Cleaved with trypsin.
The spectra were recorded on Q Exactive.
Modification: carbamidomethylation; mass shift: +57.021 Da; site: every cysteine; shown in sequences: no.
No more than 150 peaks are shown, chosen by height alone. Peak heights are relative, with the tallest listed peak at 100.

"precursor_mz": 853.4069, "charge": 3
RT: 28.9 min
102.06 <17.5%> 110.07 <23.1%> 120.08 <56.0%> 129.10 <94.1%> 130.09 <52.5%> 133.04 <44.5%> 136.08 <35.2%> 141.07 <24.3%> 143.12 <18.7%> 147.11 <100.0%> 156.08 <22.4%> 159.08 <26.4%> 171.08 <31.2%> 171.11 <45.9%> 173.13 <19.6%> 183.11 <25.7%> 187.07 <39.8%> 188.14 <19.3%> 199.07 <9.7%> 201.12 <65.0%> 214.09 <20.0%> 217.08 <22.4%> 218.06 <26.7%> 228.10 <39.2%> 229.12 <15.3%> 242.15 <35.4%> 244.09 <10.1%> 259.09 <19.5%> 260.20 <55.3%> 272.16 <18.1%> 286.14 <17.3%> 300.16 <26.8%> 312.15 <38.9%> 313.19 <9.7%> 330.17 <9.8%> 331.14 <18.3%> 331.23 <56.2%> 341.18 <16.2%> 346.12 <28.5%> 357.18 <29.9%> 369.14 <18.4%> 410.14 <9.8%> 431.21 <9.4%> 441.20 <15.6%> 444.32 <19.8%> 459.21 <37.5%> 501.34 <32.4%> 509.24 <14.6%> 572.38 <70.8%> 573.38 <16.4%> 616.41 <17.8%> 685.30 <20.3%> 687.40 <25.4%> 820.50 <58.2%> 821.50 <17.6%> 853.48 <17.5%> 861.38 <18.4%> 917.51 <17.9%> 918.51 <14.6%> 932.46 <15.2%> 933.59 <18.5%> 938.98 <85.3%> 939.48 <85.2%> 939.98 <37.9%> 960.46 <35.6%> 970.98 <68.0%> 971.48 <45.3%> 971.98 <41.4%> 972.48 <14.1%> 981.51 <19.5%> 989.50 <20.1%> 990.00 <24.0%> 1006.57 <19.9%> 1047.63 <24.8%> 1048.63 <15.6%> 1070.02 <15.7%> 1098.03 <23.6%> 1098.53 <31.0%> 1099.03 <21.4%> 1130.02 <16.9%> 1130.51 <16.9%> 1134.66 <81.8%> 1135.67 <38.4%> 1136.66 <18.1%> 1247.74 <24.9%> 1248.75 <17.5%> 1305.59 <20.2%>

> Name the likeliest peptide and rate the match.
* ADIGCTPGSGRDYAGVFM(+15.99)DAGLALK - firm, 99%

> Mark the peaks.
imm F at 120.08, y1-H2O at 129.10, y1-NH3 at 130.09, imm C(cam) at 133.04, imm Y at 136.08, y1 at 147.11, a2 at 159.08, b2 at 187.07, AGL internal at 242.15, DAG internal at 244.09, y2 at 260.20, a3 at 272.16, DIG internal at 286.14, b3 at 300.16, AGLA internal at 313.19, IGC internal at 331.14, y3 at 331.23, b4 at 357.18, FM(+15.99)D internal at 410.14, y4 at 444.32, y5 at 501.34, y6 at 572.38, y6 M+1 at 573.38, y7 at 687.40, y9-CH4SO at 917.51, y9-CH4SO M+1 at 918.51, y19-CH4SO²⁺ at 938.98, y19-CH4SO²⁺ M+1 at 939.48, y19-CH4SO²⁺ M+2 at 939.98, y19²⁺ at 970.98, y19²⁺ M+1 at 971.48, y19²⁺ M+2 at 971.98, y19²⁺ M+3 at 972.48, y9 at 981.51, y22-CH4SO²⁺ at 1098.03, y22-CH4SO²⁺ M+1 at 1098.53, y22-CH4SO²⁺ M+2 at 1099.03, y22²⁺ at 1130.02

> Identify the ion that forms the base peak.
m/z 147.11 corresponds to y1, i.e. the last residue (K), charge 1+.

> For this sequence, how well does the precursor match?
The deviation from the calculated m/z of 853.4053 is +1.9 ppm.